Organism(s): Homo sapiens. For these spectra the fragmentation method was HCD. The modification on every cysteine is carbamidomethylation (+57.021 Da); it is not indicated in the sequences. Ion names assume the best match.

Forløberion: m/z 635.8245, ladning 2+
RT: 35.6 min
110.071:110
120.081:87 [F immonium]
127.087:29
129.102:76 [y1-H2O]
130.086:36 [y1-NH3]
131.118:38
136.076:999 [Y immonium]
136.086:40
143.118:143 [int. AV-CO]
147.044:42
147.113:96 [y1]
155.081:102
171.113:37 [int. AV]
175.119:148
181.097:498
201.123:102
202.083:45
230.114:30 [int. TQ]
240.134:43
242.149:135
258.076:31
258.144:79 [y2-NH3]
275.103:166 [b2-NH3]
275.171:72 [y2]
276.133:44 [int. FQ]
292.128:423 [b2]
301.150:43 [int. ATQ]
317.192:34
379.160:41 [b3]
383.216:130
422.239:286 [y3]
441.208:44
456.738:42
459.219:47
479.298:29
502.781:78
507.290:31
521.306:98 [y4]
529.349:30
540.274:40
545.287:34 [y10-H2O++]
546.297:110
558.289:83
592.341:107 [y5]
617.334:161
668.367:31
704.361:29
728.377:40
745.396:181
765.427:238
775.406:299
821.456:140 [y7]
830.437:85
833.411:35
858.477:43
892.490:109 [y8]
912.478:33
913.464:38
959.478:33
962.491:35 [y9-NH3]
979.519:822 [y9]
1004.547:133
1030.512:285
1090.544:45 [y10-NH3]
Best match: YQSATQAVFQK (99%)
Chemical formula: C57H87N15O18
Error: -0.7 ppm
Matched intensity: 52%
Backbone bonds with an ion: 8 of 10
Organism: Homo sapiens
Neutral mass: 1269.634 Da